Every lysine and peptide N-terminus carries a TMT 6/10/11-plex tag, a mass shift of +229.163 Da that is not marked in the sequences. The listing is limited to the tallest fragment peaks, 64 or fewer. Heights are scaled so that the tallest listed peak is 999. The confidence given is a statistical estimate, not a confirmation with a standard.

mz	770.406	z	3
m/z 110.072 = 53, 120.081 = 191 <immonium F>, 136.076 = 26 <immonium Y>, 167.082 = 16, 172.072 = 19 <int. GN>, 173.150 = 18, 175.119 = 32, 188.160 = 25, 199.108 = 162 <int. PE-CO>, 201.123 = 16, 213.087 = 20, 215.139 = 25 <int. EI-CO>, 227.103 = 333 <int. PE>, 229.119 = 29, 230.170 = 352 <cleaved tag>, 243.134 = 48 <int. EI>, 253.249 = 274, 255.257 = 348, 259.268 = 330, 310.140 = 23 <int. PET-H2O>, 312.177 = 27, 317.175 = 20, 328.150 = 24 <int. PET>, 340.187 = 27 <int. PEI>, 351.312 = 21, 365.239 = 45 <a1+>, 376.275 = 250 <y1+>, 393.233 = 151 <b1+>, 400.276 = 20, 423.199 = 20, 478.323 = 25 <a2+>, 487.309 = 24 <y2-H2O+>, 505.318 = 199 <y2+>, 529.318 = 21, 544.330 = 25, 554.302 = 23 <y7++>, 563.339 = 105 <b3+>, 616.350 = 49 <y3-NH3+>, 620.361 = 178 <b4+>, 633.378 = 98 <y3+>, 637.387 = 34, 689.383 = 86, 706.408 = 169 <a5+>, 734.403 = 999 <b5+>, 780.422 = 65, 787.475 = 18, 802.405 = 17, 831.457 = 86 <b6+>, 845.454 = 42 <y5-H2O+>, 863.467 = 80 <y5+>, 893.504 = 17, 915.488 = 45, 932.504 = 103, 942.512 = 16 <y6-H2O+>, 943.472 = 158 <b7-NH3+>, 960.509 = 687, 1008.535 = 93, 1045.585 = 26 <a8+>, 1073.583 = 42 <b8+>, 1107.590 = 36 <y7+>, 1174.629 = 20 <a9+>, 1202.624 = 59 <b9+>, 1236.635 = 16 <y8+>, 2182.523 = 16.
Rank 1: YLGGNPEIEFPETQEK, high, 99%
PTMs: only the fixed ones | Calculated monoisotopic mass: 2308.1993 Da | Share of listed intensity explained: 62% | Cleavages seen: 11 of 15 | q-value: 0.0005 | Protein: Cupin type-1 domain-containing protein (KIW84_061704, A0A9D4W4Y0) | Species: Pisum sativum | Precursor neutral mass: 2308.196 Da | Order taken from the database: L2-G3, E7-I8, F10-P11, E12-T13

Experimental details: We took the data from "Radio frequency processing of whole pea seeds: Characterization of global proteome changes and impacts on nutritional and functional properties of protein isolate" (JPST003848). Source organism: Lathyrus oleraceus subsp. oleraceus. The sample: material: seed protein isolate. Protease: trypsin. Instrument | Q Exactive.